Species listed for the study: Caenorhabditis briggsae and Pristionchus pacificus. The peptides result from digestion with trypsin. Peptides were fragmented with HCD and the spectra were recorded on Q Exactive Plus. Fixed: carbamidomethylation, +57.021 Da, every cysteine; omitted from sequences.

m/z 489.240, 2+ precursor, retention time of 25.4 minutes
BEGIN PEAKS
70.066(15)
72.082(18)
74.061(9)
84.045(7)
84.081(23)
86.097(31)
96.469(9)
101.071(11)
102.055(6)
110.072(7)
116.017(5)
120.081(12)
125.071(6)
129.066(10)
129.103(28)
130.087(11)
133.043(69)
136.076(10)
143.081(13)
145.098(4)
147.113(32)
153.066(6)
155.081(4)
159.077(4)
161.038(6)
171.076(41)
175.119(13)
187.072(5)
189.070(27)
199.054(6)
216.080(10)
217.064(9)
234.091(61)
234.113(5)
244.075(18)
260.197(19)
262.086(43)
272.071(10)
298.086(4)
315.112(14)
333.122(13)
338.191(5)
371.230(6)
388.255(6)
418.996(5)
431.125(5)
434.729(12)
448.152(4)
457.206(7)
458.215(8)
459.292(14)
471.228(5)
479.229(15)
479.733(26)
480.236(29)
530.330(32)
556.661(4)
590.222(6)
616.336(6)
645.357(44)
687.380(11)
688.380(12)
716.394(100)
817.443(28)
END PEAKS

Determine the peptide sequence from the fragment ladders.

Neutral precursor mass: 976.465 Da, from m/z 489.240 at charge 2+.

y fragments, read from the C-terminus, starting with one water and one proton (19.018):
y1 147.113: +128.095 = K
y2 260.197: +113.084 = L/I
y3 388.255: +128.058 = Q
y4 459.292: +71.037 = A
y5 530.330: +71.038 = A
y6 645.357: +115.027 = D
y7 716.394: +71.037 = A
y8 817.443: +101.049 = T
The whole peptide (MH+) lies 160.03 above the last y ion, matching C(+57.02)

b-ion ladder, read starting at the N-terminus, from a single proton (1.007):
b2 262.086: +261.079 = tentatively C(+57.02) + T, or M(+15.99) + N, order unknown
b3 333.122: +71.036 = A
b4 448.152: +115.030 = D
b6 590.222: +142.070 = a mass that would fit A + A
Taking water and the last b ion from MH+ leaves 369.24 = residues not identified by this step

Peptide matched to the spectrum: CTADAAQLK, computed mass 976.465 Da. Telling L from I takes more than these masses.

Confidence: firm, 99%
Ions assigned: 74.06 = imm. T, 84.05 = imm. Q-NH3, 84.08 = imm. K-NH3, 86.10 = imm. L/I, 101.07 = imm. Q, 129.10 = y1-H2O, 130.09 = y1-NH3, 133.04 = a1, 143.08 = int AA, 147.11 = y1, 159.08 = int AD-CO, 187.07 = int AD, 234.09 = a2, 244.08 = b2-H2O, 260.20 = y2, 262.09 = b2, 315.11 = b3-H2O, 333.12 = b3, 371.23 = y3-NH3, 388.26 = y3, 448.15 = b4, 459.29 = y4, 480.24 = parent-H2O²⁺, 530.33 = y5, 590.22 = b6, 645.36 = y6, 716.39 = y7, 817.44 = y8